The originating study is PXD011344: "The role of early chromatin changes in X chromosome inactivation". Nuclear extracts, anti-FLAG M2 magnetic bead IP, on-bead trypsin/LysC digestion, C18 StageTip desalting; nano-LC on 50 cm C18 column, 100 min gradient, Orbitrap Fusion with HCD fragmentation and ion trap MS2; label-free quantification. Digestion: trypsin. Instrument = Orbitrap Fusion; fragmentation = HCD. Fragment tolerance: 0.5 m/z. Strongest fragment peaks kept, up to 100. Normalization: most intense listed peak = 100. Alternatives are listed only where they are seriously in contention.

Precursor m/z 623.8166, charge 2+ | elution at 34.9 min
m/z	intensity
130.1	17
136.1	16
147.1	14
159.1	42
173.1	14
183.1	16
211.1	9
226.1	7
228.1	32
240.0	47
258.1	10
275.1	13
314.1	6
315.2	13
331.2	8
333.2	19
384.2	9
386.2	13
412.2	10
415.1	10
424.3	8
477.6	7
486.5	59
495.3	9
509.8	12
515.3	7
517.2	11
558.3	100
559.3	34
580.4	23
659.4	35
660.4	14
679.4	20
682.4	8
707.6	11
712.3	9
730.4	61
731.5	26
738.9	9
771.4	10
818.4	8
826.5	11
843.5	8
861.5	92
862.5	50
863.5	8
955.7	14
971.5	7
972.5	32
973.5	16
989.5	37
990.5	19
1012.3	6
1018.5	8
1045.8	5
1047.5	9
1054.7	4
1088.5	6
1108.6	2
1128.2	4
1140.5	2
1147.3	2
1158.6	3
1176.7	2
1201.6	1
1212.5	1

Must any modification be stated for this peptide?
Negative.

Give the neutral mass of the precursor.
It is 1245.619 Da, since (m/z − 1.00728) × 2 gives that value.

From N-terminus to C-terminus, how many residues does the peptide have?
A total of 12 residues.

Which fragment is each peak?
147.1 y1; 333.2 y2; 558.3 y5; 659.4 y6; 730.4 y7; 861.5 y8; 989.5 y9; 495.3 y9++; 1088.5 y10; 258.1 b3; 386.2 b4; 517.2 b5; 843.5 b9; 130.1 y1-NH3; 315.2 y2-H2O; 712.3 y7-H2O; 971.5 y9-H2O; 972.5 y9-NH3; 1158.6 y11-NH3; 826.5 b9-NH3; 559.3 y5 M+1; 660.4 y6 M+1; 731.5 y7 M+1; 862.5 y8 M+1; 973.5 y9-NH3 M+1; 990.5 y9 M+1

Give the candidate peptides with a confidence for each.
ASVQMATPGAWK
Match confidence: firm, 99%

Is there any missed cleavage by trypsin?
None were missed.